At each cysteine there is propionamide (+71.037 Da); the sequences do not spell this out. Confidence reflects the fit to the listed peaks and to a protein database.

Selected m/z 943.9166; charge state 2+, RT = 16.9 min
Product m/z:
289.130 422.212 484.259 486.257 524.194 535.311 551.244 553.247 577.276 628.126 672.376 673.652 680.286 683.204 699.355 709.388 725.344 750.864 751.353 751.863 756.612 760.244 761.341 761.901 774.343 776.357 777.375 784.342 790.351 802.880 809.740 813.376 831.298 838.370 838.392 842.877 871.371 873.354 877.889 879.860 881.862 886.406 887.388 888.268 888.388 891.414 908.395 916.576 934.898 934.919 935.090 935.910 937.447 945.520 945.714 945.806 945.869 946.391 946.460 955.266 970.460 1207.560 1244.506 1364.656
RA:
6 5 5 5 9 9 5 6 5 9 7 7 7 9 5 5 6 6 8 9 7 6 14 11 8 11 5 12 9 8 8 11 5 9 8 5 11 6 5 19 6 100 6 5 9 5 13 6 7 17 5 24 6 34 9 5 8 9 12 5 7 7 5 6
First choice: DPCHGVTCRPQETCK
Estimated confidence: firm
Competing matches: none
Mods: only the fixed ones
Elemental formula: C75H123N25O26S3
Theoretical neutral mass: 1885.8233 Da
Precursor mass error: -2.5 ppm
Share of listed intensity explained: 27%
Protein match: IgGFc-binding protein (FCGBP, Q9Y6R7)
Residues the ladder does not order: P2-C3, G5-V6, T7-R9, P10-Q11, T13-K15
Identified fragments: y3 422.212, b4 524.194, y4 551.244, b6 680.286, y12 2+ 750.864, y6 776.357, y14-NH3 2+ 877.889, y14 2+ 886.406, p-H2O 2+ 934.919, y9 1207.560

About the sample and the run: Taxon: Homo sapiens. Digestion was done with trypsin. The mass spectrometer was timsTOF Pro.